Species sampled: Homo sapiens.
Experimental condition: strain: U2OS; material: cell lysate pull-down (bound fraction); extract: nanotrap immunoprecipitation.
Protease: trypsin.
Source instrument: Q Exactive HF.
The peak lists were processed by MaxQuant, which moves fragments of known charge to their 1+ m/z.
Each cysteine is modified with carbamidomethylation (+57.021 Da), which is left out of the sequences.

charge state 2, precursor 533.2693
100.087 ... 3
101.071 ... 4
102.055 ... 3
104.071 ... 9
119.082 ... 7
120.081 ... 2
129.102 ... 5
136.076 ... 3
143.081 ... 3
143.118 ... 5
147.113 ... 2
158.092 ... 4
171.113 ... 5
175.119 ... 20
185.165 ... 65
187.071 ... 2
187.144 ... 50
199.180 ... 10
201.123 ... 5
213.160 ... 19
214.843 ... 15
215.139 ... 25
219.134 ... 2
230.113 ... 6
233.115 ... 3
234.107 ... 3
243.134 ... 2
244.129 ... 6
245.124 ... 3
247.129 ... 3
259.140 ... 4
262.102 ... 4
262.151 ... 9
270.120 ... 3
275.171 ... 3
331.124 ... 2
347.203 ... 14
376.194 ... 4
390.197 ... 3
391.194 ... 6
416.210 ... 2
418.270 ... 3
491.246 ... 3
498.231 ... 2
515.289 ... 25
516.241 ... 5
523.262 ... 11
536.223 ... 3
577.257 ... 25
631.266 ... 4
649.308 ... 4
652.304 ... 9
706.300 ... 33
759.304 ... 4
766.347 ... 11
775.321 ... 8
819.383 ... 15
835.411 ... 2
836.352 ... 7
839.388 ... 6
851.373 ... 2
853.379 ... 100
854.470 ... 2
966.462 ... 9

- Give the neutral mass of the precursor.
  By the relation M = (m/z − 1.00728) × 2, M is 1064.524 Da.

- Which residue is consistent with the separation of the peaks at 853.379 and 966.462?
  The gap comes to 113.083. The residue that fits is leucine or isoleucine (L/I), residue mass 113.084.

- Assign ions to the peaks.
  853.379 y7, 185.165 a2, 175.119 y1, 213.160 b2, 766.347 y6, 523.262 y4, 262.151 y2, 652.304 y5, 966.462 y8, 836.352 y7-NH3, 201.123 int. IS, 158.092 y1-NH3, 376.194 y3, 245.124 y2-NH3, 102.055 imm E, 331.124 int. SNE, 120.081 imm F

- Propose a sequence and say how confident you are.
  VISNEFNSR (confidence 99%)

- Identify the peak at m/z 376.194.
  m/z 376.194 represents y3, namely the last 3 residues (NSR), charge 1+.

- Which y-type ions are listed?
  y1, y2, y3, y4, y5, y6, y7 and y8.

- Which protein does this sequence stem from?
  Ubiquitin-protein ligase E3A (UBE3A, Q05086), residues 351 to 359.

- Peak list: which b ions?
  b2.